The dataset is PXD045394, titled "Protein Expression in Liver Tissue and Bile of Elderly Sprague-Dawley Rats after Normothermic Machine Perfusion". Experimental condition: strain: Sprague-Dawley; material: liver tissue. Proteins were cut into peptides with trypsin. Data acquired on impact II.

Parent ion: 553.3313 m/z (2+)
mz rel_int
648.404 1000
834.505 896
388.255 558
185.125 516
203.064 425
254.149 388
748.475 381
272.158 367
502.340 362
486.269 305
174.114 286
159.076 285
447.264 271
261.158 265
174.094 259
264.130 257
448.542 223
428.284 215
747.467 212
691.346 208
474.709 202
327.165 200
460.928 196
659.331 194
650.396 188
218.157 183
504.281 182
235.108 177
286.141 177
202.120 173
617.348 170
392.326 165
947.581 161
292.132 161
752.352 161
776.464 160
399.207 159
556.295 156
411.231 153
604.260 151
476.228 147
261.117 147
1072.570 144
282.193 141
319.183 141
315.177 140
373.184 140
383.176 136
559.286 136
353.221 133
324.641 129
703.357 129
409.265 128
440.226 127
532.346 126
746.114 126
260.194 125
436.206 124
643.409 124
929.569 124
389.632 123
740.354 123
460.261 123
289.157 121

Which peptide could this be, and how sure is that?
1. SALSVFLGLAK | 0.99

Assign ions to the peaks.
159.076 [b2+]; 254.149 [b3-H2O+]; 272.158 [b3+]; 388.255 [y4+]; 648.404 [y6+]; 747.467 [y7+]; 834.505 [y8+]; 929.569 [y9-H2O+]; 947.581 [y9+]

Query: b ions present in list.
b2 and b3.